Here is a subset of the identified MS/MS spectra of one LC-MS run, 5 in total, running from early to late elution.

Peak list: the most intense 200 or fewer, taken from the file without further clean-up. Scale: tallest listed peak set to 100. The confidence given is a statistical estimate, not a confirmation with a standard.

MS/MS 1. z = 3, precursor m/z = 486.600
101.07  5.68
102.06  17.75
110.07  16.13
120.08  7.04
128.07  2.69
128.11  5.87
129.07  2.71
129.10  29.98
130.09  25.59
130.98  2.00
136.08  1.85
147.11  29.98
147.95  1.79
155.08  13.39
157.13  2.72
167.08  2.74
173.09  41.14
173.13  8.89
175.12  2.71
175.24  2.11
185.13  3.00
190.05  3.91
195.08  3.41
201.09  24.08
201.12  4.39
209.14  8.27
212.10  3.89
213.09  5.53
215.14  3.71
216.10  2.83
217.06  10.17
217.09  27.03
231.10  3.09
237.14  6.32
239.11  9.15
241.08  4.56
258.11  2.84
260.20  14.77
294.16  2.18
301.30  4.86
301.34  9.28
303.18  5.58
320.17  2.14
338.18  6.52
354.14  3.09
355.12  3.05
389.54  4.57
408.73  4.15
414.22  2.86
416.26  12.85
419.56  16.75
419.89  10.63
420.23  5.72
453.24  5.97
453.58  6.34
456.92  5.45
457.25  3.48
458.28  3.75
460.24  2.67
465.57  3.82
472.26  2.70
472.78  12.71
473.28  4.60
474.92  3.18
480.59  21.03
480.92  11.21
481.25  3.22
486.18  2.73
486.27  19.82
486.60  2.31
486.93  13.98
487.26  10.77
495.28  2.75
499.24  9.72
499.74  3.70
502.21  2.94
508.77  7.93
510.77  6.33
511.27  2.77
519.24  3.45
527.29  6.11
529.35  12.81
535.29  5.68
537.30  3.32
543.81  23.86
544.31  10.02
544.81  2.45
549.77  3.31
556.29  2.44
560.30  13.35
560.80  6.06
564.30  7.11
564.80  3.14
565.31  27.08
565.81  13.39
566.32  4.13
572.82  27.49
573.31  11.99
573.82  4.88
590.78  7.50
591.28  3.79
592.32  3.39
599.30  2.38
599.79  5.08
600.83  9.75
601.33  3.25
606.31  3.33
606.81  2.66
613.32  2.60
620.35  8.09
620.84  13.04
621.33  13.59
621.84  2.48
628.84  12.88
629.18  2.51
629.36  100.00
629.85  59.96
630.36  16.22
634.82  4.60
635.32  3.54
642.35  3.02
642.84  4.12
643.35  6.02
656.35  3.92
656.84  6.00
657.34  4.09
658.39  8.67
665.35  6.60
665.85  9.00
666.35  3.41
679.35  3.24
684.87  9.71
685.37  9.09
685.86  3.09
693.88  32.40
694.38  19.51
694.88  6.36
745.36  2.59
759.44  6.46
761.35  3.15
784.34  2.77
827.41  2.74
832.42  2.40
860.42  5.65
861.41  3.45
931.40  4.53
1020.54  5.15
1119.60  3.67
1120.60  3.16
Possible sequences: {"VTHVMIRCQELK with an M+1 precursor": "almost certain"}
Stretches of unproven order: M5-E10
Peak labels: y1+ (147.11), y2+ (260.20), y8+ (1020.54), y8++ (510.77), y9+ (1119.60), y9++ (560.30), y10++ (628.84), y10+++ (419.56), y11++ (679.35), y11+++ (453.24), b2+ (201.12), b3+ (338.18), b10++ (599.30), y1-H2O+ (129.10), y1-NH3+ (130.09), b3-H2O+ (320.17), b10-NH3++ (590.78), a2+ (173.13), precursor-NH3+++ (480.59), precursor+++ (486.27), imm Q (101.07), imm E (102.06), imm H (110.07), y10+++ M+1 (419.89), y11+++ M+1 (453.58), precursor-NH3+++ M+1 (480.92), precursor-NH3+++ M+2 (481.25), precursor+++ M+1 (486.60), y8++ M+1 (511.27), y9++ M+1 (560.80), b10-NH3++ M+1 (591.28)

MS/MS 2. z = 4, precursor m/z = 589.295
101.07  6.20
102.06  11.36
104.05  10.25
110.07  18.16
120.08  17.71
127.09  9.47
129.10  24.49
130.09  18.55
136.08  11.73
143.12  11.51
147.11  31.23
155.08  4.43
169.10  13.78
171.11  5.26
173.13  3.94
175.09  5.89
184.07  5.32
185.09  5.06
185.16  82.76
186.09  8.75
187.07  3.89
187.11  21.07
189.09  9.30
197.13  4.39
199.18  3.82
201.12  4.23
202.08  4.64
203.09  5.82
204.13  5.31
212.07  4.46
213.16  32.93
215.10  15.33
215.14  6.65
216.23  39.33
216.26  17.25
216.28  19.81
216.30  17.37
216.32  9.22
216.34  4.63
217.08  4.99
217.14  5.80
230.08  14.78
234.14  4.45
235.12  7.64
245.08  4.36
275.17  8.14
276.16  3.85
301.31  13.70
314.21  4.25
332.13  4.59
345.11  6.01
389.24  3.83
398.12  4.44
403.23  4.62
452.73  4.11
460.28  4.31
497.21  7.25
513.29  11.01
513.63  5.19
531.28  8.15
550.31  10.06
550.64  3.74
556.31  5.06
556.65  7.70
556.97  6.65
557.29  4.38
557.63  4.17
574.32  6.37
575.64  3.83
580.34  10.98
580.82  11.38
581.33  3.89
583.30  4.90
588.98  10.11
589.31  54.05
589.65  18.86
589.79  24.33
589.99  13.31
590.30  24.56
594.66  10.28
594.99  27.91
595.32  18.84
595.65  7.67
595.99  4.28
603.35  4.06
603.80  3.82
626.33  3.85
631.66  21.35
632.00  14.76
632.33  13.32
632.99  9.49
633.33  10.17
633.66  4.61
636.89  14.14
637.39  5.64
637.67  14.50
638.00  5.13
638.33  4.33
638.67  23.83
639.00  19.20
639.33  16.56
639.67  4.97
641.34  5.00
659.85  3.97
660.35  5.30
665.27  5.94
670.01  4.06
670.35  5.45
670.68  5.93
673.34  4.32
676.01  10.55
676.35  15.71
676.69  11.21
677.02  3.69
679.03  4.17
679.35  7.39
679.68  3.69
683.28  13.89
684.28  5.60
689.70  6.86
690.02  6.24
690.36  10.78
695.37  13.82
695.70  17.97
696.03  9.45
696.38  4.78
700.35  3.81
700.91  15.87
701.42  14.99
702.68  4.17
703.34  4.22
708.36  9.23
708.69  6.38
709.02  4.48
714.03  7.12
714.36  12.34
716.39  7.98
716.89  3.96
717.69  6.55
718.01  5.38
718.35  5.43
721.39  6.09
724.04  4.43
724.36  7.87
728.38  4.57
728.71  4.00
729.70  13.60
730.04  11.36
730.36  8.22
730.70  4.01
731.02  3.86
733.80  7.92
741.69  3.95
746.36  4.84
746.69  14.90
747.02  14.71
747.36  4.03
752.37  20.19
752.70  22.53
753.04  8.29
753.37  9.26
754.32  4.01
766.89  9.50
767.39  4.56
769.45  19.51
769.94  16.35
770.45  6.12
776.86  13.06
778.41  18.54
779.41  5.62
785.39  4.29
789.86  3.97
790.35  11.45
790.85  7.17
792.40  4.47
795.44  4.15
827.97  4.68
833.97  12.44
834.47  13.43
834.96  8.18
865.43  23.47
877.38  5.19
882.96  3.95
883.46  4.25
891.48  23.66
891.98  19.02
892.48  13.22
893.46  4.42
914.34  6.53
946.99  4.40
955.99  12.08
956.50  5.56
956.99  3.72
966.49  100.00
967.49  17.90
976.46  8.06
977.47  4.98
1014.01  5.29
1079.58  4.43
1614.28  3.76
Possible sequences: {"VDNDEN[+0.9840]EHQLSLRTVSLGAGAK": "highly likely", "VDN[+0.9840]DENEHQLSLRTVSLGAGAK": "less likely"}
Positional isomers that this scan does not fully resolve.
Stretches of unproven order: S11-V15, S16-L17, G18-A19, G20-A21
Peak labels (first sequence): y1+ (147.11), y3+ (275.17), y5+ (403.23), y7+ (603.35), y12++ (580.34), y13++ (636.89), y14++ (700.91), y15++ (769.45), y15+++ (513.29), y16++ (833.97), y16+++ (556.31), y17++ (891.48), y17+++ (594.66), y18++ (955.99), y18+++ (637.67), y19+++ (676.01), y20+++ (714.03), y21+++ (752.37), b2+ (215.10), y1-H2O+ (129.10), y1-NH3+ (130.09), y2-NH3+ (201.12), y17-NH3++ (882.96), y18-H2O++ (946.99), a2+ (187.11), precursor+++ (785.39), internal GAG (186.09), internal LSL (314.21), internal DND (345.11), imm Q (101.07), imm E (102.06), imm H (110.07), y15+++ M+1 (513.63), y16+++ M+1 (556.65), y13++ M+1 (637.39), y18+++ M+1 (638.00), y18+++ M+2 (638.33), y20+++ M+1 (714.36), y21+++ M+1 (752.70), y21+++ M+2 (753.04), y21+++ M+3 (753.37), y15++ M+1 (769.94), y15++ M+2 (770.45), y16++ M+1 (834.47), y16++ M+2 (834.96), y17-NH3++ M+1 (883.46), y17++ M+1 (891.98), y17++ M+2 (892.48), y18++ M+1 (956.50)

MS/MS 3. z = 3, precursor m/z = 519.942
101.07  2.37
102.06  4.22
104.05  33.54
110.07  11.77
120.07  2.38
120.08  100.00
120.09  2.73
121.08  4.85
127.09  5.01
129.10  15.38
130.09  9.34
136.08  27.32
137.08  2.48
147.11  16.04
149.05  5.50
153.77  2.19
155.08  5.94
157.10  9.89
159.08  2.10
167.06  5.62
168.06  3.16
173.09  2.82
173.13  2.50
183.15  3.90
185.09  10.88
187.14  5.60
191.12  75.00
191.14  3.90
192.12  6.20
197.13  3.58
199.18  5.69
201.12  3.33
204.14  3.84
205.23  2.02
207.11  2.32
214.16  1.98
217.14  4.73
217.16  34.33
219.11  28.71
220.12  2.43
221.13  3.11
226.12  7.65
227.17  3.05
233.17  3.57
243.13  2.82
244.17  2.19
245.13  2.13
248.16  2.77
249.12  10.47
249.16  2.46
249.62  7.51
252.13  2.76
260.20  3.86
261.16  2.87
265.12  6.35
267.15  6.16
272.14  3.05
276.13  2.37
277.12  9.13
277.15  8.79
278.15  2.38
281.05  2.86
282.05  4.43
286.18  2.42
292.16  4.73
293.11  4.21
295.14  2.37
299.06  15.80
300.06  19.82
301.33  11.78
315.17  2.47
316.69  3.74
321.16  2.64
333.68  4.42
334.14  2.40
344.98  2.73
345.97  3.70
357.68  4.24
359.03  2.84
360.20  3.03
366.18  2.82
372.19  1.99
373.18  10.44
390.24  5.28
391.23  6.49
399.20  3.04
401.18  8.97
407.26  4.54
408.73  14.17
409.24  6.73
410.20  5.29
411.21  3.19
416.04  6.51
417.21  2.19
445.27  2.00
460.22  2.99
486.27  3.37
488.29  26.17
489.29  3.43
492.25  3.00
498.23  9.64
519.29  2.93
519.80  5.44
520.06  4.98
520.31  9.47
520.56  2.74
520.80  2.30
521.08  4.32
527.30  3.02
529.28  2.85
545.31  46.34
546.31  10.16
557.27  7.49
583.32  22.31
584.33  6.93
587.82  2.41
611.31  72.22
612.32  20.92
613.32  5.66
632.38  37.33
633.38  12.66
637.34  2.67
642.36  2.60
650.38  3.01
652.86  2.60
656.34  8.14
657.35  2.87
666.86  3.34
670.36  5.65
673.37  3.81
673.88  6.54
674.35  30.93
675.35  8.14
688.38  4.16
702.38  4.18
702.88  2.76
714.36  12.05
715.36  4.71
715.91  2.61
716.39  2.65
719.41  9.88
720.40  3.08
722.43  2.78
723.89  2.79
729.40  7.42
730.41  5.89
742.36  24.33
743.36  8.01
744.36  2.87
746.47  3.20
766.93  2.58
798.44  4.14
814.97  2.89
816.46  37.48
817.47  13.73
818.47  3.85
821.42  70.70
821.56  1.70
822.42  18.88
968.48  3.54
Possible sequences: {"N[+0.9840]REPLMPSPQFIK": "almost certain"}
Stretches of unproven order: N1-R2, P9-Q10
Peak labels: y1+ (147.11), y2+ (260.20), y3+ (407.26), y3++ (204.14), y5+ (632.38), y5++ (316.69), y6+ (719.41), y7+ (816.46), y7++ (408.73), b2+ (272.14), b3+ (401.18), b4+ (498.23), b4++ (249.62), b5+ (611.31), b6+ (742.36), y1-H2O+ (129.10), y1-NH3+ (130.09), y3-NH3+ (390.24), y6-NH3+ (702.38), y7-H2O+ (798.44), a3+ (373.18), a5+ (583.32), a6+ (714.36), internal PSPQ (410.20), internal SPQF (460.22), internal PQFI (486.27), internal PSPQF (557.27), internal PSPQFI (670.36), imm Q (101.07), imm E (102.06), imm M (104.05), imm F (120.08), imm F M+1 (121.08), y7++ M+1 (409.24), a5+ M+1 (584.33), b5+ M+1 (612.32), b5+ M+2 (613.32), y5+ M+1 (633.38), a6+ M+1 (715.36), b6+ M+1 (743.36), b6+ M+2 (744.36), y7+ M+1 (817.47), y7+ M+2 (818.47)

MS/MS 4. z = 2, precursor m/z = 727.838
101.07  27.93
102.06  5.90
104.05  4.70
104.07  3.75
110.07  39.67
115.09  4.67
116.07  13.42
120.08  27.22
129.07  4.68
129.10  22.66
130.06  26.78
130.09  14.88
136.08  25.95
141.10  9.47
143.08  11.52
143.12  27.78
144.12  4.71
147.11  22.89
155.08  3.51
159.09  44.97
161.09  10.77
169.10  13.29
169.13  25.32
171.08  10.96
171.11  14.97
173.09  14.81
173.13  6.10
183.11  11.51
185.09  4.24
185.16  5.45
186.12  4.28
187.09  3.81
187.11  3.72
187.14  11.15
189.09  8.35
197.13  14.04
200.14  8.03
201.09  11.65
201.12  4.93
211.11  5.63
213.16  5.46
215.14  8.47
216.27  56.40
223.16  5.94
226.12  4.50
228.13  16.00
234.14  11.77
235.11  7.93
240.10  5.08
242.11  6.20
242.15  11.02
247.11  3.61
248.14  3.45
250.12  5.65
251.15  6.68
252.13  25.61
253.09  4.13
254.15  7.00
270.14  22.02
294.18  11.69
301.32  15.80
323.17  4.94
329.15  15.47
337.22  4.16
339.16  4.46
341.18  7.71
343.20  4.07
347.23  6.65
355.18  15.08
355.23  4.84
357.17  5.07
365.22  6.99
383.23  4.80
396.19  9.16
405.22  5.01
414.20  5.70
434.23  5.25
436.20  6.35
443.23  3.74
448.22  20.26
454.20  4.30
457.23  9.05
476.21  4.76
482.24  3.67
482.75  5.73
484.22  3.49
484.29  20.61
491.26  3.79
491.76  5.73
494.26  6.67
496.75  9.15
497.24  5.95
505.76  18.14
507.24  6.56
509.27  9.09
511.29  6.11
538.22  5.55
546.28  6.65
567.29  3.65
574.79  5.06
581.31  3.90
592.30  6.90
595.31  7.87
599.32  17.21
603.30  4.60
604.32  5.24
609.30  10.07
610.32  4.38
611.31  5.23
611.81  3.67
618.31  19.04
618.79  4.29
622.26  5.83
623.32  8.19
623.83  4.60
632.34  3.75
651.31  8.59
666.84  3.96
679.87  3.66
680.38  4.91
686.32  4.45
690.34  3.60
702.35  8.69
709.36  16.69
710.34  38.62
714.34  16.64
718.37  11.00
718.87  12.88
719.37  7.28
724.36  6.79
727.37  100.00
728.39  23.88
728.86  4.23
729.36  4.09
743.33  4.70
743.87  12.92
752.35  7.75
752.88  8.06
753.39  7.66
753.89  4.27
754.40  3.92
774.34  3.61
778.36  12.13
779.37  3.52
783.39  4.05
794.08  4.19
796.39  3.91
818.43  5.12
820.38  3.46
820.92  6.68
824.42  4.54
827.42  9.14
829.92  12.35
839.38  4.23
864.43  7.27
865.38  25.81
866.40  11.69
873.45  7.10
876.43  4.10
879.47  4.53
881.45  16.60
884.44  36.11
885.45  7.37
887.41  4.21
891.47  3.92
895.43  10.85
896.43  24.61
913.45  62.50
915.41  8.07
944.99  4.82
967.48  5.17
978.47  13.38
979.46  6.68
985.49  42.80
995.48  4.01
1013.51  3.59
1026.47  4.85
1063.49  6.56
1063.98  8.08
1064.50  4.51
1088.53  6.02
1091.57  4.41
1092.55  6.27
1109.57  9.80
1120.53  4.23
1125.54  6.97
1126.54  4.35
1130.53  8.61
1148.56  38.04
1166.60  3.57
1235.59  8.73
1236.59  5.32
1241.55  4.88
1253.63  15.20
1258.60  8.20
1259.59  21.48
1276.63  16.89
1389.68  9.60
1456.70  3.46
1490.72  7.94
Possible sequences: {"AEQFLSGVDAWCK with an M+1 precursor": "highly likely"}
Stretches of unproven order: A1-E2, G7-V8
Peak labels: y1+ (147.11), y2+ (250.12), y3+ (436.20), y4+ (507.24), y5+ (622.26), y7+ (778.36), y8+ (865.38), y9+ (978.47), y10+ (1125.54), b2+ (201.09), b3+ (329.15), b4+ (476.21), y1-H2O+ (129.10), y1-NH3+ (130.09), y11-H2O+ (1235.59), y11-NH3++ (618.79), a2+ (173.09), a4+ (448.22), imm Q (101.07), imm E (102.06), imm F (120.08), imm W (159.09), y7+ M+1 (779.37), y10+ M+1 (1126.54), y11-H2O+ M+1 (1236.59)

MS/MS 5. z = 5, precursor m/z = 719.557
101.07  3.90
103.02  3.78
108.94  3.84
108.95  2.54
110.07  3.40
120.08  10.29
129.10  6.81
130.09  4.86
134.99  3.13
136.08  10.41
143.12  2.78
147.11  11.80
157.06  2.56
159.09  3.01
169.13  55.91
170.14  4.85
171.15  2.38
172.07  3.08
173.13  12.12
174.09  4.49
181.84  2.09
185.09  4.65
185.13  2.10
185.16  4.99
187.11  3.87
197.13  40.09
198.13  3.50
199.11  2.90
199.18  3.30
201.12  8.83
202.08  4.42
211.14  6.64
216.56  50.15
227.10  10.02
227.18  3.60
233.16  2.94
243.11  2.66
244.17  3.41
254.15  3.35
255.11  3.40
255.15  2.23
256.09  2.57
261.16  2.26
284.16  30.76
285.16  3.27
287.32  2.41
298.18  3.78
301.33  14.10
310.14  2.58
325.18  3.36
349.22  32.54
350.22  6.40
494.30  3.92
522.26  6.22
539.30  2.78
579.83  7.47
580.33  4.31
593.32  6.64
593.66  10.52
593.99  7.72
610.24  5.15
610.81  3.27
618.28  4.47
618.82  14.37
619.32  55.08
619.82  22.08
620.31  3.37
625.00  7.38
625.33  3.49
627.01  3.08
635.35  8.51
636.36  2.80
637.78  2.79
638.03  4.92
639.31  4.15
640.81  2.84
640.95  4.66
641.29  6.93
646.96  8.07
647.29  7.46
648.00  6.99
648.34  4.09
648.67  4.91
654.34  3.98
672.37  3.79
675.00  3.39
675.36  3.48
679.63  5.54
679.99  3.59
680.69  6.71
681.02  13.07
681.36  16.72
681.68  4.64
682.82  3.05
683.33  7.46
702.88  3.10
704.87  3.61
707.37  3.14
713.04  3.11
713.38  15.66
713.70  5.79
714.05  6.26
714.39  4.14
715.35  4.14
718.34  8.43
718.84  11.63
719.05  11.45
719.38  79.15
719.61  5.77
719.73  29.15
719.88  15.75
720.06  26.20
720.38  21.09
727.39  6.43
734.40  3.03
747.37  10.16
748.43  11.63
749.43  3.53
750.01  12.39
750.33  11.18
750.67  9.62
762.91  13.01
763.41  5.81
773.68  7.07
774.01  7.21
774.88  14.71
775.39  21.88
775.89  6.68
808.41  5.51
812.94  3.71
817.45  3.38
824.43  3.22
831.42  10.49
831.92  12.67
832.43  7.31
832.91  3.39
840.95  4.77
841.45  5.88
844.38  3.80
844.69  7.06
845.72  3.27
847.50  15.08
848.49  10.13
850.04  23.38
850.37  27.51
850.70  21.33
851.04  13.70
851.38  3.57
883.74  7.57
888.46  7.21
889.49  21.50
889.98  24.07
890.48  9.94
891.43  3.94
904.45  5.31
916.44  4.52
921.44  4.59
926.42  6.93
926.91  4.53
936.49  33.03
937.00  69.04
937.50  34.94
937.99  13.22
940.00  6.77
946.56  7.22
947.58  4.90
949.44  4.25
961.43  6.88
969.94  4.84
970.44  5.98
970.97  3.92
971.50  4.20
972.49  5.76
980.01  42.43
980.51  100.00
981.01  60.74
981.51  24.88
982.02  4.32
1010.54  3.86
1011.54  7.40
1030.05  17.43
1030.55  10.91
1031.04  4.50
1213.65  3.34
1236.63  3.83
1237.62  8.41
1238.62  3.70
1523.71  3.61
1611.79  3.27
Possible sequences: {"GRSDDIYRIYSHDGTDSPPDANDVVVILNNFK with an M+1 precursor": "highly likely", "GRSDDIYRIYSHDGTDSPPDAN[+0.9840]DVVVILNNFK": "less likely"}
Deamidation and a 13C precursor both add about 1 Da.
Stretches of unproven order: G1-Y10, S11-D16, P18-D20, N22-D23, N29-F31
Peak labels (first sequence): y1+ (147.11), y4+ (522.26), y5+ (635.35), y6+ (748.43), y7+ (847.50), y8+ (946.56), b10++ (620.31), b16++ (926.42), b17++ (969.94), b17+++ (646.96), b20+++ (750.01), b21+++ (773.68), b23+++ (850.04), y1-H2O+ (129.10), y1-NH3+ (130.09), y18-NH3++ (970.97), b17-NH3++ (961.43), imm H (110.07), imm F (120.08), imm Y (136.08), b17+++ M+1 (647.29), y6+ M+1 (749.43), b21+++ M+1 (774.01), b16++ M+1 (926.91), b17++ M+1 (970.44)

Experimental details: The analysed material came from Mus musculus. Sample conditions: strain: C57BL/10J; extract: SDS lysate, MED FASP LysC and trypsin digest. The protease here was trypsin. Instrument: Q Exactive HF; fragmentation: HCD.